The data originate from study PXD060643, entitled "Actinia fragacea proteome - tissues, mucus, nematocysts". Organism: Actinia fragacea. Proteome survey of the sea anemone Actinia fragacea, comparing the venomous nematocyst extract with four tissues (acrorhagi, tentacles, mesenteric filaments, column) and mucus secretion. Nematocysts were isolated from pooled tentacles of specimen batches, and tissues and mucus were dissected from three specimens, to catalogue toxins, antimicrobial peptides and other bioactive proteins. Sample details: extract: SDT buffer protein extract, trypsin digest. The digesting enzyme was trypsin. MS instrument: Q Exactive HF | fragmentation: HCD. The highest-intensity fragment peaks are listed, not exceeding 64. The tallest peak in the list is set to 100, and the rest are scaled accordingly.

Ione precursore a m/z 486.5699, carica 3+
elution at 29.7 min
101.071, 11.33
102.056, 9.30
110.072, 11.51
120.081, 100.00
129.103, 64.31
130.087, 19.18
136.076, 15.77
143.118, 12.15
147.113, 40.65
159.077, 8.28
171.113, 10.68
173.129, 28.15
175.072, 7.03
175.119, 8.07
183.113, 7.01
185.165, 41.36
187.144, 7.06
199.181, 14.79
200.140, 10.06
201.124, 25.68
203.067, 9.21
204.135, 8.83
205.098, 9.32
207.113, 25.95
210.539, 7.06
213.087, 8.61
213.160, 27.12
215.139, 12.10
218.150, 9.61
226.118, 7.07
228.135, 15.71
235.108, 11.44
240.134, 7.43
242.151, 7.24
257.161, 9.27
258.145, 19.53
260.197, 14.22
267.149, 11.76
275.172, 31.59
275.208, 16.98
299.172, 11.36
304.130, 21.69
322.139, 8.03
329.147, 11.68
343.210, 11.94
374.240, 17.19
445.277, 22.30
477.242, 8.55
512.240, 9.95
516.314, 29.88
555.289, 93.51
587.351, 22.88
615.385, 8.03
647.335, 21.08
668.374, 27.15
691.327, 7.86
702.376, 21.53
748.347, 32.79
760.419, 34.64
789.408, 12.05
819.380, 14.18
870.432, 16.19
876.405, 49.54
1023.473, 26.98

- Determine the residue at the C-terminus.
  That is lysine (K).

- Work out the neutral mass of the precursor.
  By the relation M = (m/z − 1.00728) × 3, M is 1456.688 Da.

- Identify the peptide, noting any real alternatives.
  - ISSFFGAGGDEDKK (prob. 99%)

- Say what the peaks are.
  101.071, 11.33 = ?
102.056, 9.30 = E immonium
110.072, 11.51 = ?
120.081, 100.00 = F immonium
129.103, 64.31 = y1-H2O
130.087, 19.18 = y1-NH3
136.076, 15.77 = ?
143.118, 12.15 = ?
147.113, 40.65 = y1
159.077, 8.28 = ?
171.113, 10.68 = ?
173.129, 28.15 = a2
175.072, 7.03 = ?
175.119, 8.07 = ?
183.113, 7.01 = b2-H2O
185.165, 41.36 = ?
187.144, 7.06 = ?
199.181, 14.79 = ?
200.140, 10.06 = ?
201.124, 25.68 = b2
203.067, 9.21 = ?
204.135, 8.83 = ?
205.098, 9.32 = ?
207.113, 25.95 = ?
210.539, 7.06 = ?
213.087, 8.61 = ?
213.160, 27.12 = ?
215.139, 12.10 = ?
218.150, 9.61 = ?
226.118, 7.07 = ?
228.135, 15.71 = ?
235.108, 11.44 = ?
240.134, 7.43 = ?
242.151, 7.24 = ?
257.161, 9.27 = ?
258.145, 19.53 = ?
260.197, 14.22 = ?
267.149, 11.76 = ?
275.172, 31.59 = ?
275.208, 16.98 = y2
299.172, 11.36 = ?
304.130, 21.69 = int. SSF-H2O
322.139, 8.03 = int. SSF
329.147, 11.68 = ?
343.210, 11.94 = ?
374.240, 17.19 = ?
445.277, 22.30 = ?
477.242, 8.55 = ?
512.240, 9.95 = y10 2+
516.314, 29.88 = ?
555.289, 93.51 = ?
587.351, 22.88 = ?
615.385, 8.03 = ?
647.335, 21.08 = ?
668.374, 27.15 = ?
691.327, 7.86 = y6
702.376, 21.53 = ?
748.347, 32.79 = y7
760.419, 34.64 = ?
789.408, 12.05 = ?
819.380, 14.18 = y8
870.432, 16.19 = ?
876.405, 49.54 = y9
1023.473, 26.98 = y10

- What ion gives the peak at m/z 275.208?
  Ion: y2. m/z: 275.208. Corresponds to the last 2 residues (KK), charge 1+.

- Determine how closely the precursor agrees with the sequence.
  m/z (calc) = 486.5684; error = +3.0 ppm.

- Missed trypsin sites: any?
  1 left uncut: after K13.

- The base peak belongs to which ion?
  Ion: F immonium. m/z: 120.081. Corresponds to the immonium ion of phenylalanine.